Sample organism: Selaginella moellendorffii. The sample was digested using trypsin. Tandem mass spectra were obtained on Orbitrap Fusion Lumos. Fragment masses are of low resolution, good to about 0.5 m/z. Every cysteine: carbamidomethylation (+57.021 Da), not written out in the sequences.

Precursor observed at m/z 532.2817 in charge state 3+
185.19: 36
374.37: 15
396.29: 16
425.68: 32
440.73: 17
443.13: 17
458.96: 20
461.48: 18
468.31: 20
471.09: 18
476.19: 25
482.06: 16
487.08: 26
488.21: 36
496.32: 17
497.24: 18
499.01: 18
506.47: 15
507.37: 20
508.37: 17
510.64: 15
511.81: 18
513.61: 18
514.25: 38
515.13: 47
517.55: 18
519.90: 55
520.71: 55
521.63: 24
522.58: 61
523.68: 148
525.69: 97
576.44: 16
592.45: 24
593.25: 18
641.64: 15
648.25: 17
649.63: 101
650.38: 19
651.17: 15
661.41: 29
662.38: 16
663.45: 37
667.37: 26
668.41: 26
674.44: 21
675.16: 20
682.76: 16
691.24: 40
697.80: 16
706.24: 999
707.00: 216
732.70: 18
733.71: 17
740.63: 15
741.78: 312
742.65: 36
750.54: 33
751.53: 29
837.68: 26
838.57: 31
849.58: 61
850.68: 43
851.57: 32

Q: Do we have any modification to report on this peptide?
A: No, none to report.

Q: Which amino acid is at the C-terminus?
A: Lysine (K).

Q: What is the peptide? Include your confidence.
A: LALNDAITYDKETK (95%)

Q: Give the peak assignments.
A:
- y12 2+, 706.24
- y13 2+, 741.78
- y11 2+, 649.63
- y9-H2O 2+, 525.69
- b2, 185.19
- y10 2+, 592.45
- b12 2+, 674.44